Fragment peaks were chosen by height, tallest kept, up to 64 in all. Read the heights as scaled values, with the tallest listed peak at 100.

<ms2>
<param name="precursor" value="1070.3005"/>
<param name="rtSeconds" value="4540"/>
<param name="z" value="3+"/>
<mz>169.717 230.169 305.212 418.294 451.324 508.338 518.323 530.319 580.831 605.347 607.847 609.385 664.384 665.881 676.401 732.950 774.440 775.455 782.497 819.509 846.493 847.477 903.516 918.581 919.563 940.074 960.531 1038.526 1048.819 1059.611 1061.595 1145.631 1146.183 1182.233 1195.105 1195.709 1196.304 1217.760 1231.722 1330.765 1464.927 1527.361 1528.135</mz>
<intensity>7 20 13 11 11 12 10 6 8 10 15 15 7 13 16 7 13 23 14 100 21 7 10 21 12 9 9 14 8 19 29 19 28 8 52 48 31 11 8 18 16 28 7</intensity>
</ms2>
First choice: (tmtpro)-GGVSAVAGGVTAVGSAVVNK(tmtpro)VPLTGK(tmtpro) at M+1
Match confidence: 0.60
Alternative assignments: (tmtpro)-GGVSAVAGGVTAVGSAVVN(deam)K(tmtpro)VPLTGK(tmtpro) (confidence 0.05)
Observed mass: 3207.880 Da (M+1 peak)
Fragment ions, assuming the first:
- intact tag, 305.212
- y1, 451.324
- y2, 508.338
- b3, 518.323
- b4, 605.347
- y3, 609.385
- b5, 676.401
- b6, 775.455
- y9 2+, 782.497
- y5, 819.509
- b7, 846.493
- b8, 903.516
- y6, 918.581
- b9, 960.531
- b10, 1059.611
- b13, 1330.765
- y8, 1464.927

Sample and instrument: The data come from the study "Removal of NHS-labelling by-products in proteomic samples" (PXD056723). The study's record names Homo sapiens and Bos taurus. Recorded for this sample: strain: Expi293; material: cell line tryptic peptides; treatment: Tris quench. The proteins had been digested by trypsin. Acquisition: HCD on Orbitrap Ascend.